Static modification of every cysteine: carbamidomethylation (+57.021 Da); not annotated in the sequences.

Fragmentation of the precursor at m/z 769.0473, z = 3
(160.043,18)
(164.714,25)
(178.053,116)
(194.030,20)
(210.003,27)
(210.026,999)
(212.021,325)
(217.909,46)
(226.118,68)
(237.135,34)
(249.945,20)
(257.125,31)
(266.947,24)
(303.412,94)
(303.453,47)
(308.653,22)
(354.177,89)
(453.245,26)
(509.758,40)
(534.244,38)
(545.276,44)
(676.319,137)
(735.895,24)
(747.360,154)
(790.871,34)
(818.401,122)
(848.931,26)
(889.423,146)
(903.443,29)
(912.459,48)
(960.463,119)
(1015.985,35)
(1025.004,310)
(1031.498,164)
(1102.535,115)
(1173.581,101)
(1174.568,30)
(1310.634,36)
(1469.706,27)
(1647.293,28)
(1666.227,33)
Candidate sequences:
1) GAQPQQVQGTHAAAAAAAAANNMR - firm, 99%
Modified residues: none; Explained intensity: 46%; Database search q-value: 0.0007; Protein match: Polyadenylate-binding protein (Dvir\GJ21671, B4LKW8); Position in protein: 475-498; Protein's organism: Drosophila virilis; Observed mass: 2304.120 Da
Fragment annotation: y4 534.244, y6 676.319, y7 747.360, y8 818.401, y9 889.423, y10 960.463, y11 1031.498, y12 1102.535, y13 1173.581, y14 1310.634, y19^2 912.459, y21^2 1025.004, b3 257.125, b4 354.177, y19-18^2 903.443, y21-18^2 1015.985, b16-18 1469.706, int(QP) 226.118, int(PQQV) 453.245

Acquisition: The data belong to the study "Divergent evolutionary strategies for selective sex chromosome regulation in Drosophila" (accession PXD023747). Sample origin: Drosophila virilis. Conditions of this sample: treatment: FLAG pull-down of MSL2vir-FLAG; extract: anti-FLAG affinity purification, on-bead tryptic digest. The peptides result from digestion with trypsin. Peptides were fragmented with HCD and the spectra were recorded on Q Exactive HF.